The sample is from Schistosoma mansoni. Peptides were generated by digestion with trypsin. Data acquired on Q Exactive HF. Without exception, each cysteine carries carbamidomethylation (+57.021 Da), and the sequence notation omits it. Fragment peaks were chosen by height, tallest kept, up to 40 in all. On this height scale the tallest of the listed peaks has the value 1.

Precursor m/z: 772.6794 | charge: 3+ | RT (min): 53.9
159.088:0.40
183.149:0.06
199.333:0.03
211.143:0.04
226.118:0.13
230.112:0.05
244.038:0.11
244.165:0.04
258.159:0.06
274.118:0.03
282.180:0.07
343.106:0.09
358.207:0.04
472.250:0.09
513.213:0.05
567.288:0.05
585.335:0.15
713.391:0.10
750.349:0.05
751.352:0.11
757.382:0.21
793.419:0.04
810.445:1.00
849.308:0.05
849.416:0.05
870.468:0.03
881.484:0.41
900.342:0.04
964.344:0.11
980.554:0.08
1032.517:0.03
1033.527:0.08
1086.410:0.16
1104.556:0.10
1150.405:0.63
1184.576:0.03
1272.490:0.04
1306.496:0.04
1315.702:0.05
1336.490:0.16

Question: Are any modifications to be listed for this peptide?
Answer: Reportable modification: yes; oxidation on M6.

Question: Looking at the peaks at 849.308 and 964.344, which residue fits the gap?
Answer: The interval measures 115.036 and matches aspartate (D), residue mass 115.027.

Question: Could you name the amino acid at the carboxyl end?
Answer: It is lysine (K).

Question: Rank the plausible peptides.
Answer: DWDREM(+15.99)DGEWVAPQINNPK (99%)

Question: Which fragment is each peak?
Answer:
226.118,int(PQ)
244.165,y2
274.118,a2
358.207,y3
472.250,y4
567.288,int(PQINN)
585.335,y5
713.391,y6
751.352,parent-CH4SO³⁺
793.419,y7-NH3
810.445,y7
849.308,b6
881.484,y8
900.342,b7-CH4SO
964.344,b7
980.554,y9
1086.410,b9-CH4SO
1150.405,b9
1272.490,b10-CH4SO
1336.490,b10

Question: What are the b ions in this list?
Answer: b6, b7, b9 and b10.